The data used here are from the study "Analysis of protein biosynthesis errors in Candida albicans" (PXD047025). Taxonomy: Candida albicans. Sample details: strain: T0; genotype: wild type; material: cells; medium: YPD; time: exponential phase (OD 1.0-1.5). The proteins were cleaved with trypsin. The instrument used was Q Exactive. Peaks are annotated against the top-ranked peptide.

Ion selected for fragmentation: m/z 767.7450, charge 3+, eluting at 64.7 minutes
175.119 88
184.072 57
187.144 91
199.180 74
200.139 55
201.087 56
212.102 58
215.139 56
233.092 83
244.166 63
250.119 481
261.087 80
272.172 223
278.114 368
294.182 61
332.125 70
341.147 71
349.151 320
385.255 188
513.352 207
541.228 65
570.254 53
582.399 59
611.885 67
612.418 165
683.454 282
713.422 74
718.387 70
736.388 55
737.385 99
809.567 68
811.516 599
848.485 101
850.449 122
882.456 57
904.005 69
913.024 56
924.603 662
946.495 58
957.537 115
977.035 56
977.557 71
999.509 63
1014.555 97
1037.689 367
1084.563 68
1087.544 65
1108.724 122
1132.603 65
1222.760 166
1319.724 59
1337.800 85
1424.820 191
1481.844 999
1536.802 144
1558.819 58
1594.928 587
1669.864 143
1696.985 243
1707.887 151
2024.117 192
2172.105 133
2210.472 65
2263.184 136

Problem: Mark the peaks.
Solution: 175.119 = y1 +R | 272.172 = y2 +P | 385.255 = y3 +L | 513.352 = y4 +K | 612.418 = y5 +V | 683.454 = y6 +A | 811.516 = y7 +Q | 924.603 = y8 +I | 1037.689 = y9 +L | 1108.724 = y10 +A | 1222.760 = y11 +N | 611.885 = y11++ | 1337.800 = y12 +D | 1424.820 = y13 +S | 1481.844 = y14 +G | 1594.928 = y15 +L | 848.485 = y16++ +T | 977.035 = y18++ +EQ | 2024.117 = y19 +A | 278.114 = b2 +NY | 349.151 = b3 +A | 904.005 = y17-NH3++ | 261.087 = b2-NH3 | 332.125 = b3-NH3 | 250.119 = a2 | 187.144 = internal TL-CO | 201.087 = internal AE | 215.139 = internal TL

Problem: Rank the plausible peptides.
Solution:
#1 NYAEQTLGSDNALIQAVKLPR 99%

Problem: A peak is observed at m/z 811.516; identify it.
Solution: What appears at m/z 811.516 is y7, namely the last 7 residues (QAVKLPR), charge 1+.

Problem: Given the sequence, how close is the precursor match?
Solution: Error in ppm: +0.3 (calculated m/z 767.7448).